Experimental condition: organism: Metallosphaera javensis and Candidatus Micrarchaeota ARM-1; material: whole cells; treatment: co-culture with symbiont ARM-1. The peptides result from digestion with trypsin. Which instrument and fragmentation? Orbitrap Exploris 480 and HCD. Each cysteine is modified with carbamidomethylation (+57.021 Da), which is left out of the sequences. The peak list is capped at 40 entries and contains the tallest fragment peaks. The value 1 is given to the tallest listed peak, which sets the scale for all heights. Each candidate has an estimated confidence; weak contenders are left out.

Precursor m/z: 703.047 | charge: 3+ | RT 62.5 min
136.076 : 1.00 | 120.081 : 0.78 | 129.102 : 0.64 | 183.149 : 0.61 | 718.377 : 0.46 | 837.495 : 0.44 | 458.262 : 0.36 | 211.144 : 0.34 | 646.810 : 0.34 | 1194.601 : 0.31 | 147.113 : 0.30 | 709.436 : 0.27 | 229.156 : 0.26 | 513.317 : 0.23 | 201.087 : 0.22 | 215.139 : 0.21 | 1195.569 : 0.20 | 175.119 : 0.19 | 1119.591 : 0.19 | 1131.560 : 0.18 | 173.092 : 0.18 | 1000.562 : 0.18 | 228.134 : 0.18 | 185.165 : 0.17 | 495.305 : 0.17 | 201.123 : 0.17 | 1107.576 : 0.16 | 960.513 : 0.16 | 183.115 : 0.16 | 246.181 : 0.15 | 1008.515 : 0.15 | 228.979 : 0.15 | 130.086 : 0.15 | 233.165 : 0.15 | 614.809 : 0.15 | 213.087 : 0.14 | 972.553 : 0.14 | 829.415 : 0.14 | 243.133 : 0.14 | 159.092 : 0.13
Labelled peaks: y1 147.113, y2 246.181, y4 458.262, y6 718.377, y8 960.513, y9 1107.576, b5 513.317, b7 709.436, b8 837.495, b9 1000.562, y1-H2O 129.102, y1-NH3 130.086, y2-NH3 229.156, y7-H2O 829.415, b2-NH3++ 120.081, b5-H2O 495.305, internal PD 213.087, internal LE-CO 215.139, internal VQ 228.134, internal LE 243.133, Imm-Y 136.076
Assignment: RVAVSPVQYFLEPYPDVK
Estimated confidence: 99%
Modified residues: none; Monoisotopic mass: 2106.1150 Da; Matched intensity: 61%